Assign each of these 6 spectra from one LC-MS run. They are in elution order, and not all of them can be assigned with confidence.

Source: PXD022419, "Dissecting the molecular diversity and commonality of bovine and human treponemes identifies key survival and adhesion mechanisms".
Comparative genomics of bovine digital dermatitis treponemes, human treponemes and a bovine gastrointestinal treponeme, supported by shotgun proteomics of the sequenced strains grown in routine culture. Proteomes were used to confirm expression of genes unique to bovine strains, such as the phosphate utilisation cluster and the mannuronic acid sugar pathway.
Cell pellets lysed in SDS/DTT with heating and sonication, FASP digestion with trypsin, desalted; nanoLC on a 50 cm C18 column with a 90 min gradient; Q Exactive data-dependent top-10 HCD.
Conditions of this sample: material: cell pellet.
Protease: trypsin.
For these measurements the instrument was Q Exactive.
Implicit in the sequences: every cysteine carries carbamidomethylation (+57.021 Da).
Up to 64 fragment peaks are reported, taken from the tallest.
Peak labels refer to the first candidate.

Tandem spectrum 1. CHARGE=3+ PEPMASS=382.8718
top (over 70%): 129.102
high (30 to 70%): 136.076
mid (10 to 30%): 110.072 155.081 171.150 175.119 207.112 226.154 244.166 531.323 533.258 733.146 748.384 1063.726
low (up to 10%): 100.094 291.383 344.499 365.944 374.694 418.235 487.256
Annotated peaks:
ion	m/z
y2 +PK	244.166
y4 +SS	418.235
y5 +D	533.258
y7 +SK	748.384
y7^2	374.694
y1-H2O	129.102
y2-H2O	226.154
Shortlist:
* EAVVSKDSSPK 90%
Mass error: +0.7 ppm; Protein: Acetate kinase (ackA, A0A0B7H073); Order not fixed by the main ion series: E1-V4, S5-K6, P10-K11

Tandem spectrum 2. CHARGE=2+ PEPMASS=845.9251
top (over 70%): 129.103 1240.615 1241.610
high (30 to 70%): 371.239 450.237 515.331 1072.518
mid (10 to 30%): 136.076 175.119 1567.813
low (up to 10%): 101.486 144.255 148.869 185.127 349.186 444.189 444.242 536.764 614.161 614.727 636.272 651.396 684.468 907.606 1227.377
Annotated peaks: no assignments
Shortlist: unidentified

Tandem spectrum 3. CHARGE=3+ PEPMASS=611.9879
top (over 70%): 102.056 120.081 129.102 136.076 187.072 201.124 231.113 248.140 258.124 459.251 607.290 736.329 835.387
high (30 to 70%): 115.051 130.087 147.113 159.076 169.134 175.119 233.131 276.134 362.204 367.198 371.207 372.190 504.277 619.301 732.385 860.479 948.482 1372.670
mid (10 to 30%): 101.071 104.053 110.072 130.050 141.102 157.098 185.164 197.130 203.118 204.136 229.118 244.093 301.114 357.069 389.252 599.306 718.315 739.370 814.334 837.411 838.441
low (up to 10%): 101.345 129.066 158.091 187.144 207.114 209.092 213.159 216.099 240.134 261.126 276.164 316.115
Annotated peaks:
ion	m/z
y1 +R	175.119
y2 +T	276.164
y3 +L	389.252
y4 +D	504.277
y5 +D	619.301
y6 +L	732.385
b2 +GG	115.051
b3 +E	244.093
b4 +K	372.190
y1-NH3	158.091
a3	216.099
Imm-E	102.056
Imm-M	104.053
Shortlist:
* GGEKAAKEM[Oxidation]AILDDLTR 90%
Mass error: +6.3 ppm; Protein: Methyl-accepting chemotaxis protein (HMPREF9195_00228, A0AA87TFH6); Order not fixed by the main ion series: A5-I11
Probably co-isolated: QFIVEGGMNTK/2 at m/z 612.31, with y1 147.113, b2 276.134, y3 362.204, y6 607.290, y7 736.329, y9 948.482

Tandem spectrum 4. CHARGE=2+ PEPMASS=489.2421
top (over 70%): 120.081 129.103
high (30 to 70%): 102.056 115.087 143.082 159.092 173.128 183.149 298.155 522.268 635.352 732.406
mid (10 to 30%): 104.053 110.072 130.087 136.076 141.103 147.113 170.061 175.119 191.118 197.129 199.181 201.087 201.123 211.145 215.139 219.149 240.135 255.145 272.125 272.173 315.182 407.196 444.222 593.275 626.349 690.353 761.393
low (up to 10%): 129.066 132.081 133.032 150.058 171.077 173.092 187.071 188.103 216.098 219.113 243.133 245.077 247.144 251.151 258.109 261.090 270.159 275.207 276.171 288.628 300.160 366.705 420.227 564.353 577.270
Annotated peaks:
ion	m/z
y1 +M	150.058
y3 +KE	407.196
y4 +W	593.275
b2 +AA	143.082
b3 +E	272.125
y2-H2O	261.090
y4-NH3^2	288.628
a2	115.087
int(WKE)	444.222
Imm-E	102.056
Imm-M	104.053
Imm-W	159.092
Shortlist:
* AAEIWKEM 75%
* other 25%

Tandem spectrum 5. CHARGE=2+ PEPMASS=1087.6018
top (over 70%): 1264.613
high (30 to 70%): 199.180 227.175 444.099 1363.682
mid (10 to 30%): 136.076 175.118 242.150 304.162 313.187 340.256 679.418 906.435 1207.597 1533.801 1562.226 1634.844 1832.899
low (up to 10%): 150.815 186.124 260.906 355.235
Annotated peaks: no assignments
Shortlist: none found
Part of the spectrum fits: IIIAGATGLVGSTICSILEER/2 at m/z 1087.10, with y1 175.118, b2 227.175, y2 304.162, y7 906.435, y10 1207.597, y11 1264.613, y12 1363.682, y14 1533.801, y15 1634.844

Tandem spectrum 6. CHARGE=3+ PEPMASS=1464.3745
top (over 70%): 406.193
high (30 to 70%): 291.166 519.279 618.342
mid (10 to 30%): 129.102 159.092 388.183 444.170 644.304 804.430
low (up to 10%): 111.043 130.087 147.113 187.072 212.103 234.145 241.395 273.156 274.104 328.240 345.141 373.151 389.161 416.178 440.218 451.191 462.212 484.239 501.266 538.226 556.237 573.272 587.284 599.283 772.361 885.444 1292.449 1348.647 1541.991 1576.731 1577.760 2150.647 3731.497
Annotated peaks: no assignments
Shortlist: no peptide assigned